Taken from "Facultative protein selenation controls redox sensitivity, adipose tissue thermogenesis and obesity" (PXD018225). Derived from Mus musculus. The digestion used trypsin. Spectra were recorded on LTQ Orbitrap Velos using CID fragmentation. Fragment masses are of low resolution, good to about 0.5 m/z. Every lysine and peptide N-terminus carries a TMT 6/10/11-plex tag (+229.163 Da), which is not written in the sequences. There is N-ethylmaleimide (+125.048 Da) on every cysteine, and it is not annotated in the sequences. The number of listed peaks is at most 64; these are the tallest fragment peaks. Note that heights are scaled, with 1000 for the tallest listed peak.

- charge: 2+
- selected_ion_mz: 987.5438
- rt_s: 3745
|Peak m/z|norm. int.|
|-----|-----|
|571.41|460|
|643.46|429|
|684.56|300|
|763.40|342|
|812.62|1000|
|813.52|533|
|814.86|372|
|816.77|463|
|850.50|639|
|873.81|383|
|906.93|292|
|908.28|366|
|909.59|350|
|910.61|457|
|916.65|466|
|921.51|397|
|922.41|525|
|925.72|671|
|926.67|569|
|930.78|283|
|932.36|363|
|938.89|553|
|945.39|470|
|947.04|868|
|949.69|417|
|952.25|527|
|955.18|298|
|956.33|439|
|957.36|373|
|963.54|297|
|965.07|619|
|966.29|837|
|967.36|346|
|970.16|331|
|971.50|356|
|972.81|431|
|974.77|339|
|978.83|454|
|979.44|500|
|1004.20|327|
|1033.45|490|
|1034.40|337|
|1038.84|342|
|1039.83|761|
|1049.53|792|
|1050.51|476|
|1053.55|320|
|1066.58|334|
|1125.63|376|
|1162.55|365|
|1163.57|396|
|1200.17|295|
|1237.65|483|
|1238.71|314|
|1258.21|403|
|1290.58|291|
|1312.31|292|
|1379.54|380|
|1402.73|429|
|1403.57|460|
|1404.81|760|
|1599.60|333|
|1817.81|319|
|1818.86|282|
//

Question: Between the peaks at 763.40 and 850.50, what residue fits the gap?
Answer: For a gap of 87.10, the match is serine (S), with residue mass 87.03.

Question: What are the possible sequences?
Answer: CLLQIQASSGENK
Probability: 99%
Close rivals: none

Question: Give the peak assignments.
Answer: 571.41: b2 | 684.56: b3 | 763.40: y5 | 812.62: b4 | 813.52: b4 isotope | 850.50: y6 | 921.51: y7 | 925.72: b5 | 978.83: precursor-H2O 2+ | 1049.53: y8 | 1050.51: y8 isotope | 1053.55: b6 | 1162.55: y9 | 1290.58: y10 | 1403.57: y11

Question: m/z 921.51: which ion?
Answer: The ion y7 gives the peak at m/z 921.51; it corresponds to the last 7 residues (ASSGENK), charge 1+.

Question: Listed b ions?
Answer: b2, b3, b4, b5 and b6.

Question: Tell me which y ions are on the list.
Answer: y5, y6, y7, y8, y9, y10 and y11.

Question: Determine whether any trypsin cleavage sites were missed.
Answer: None.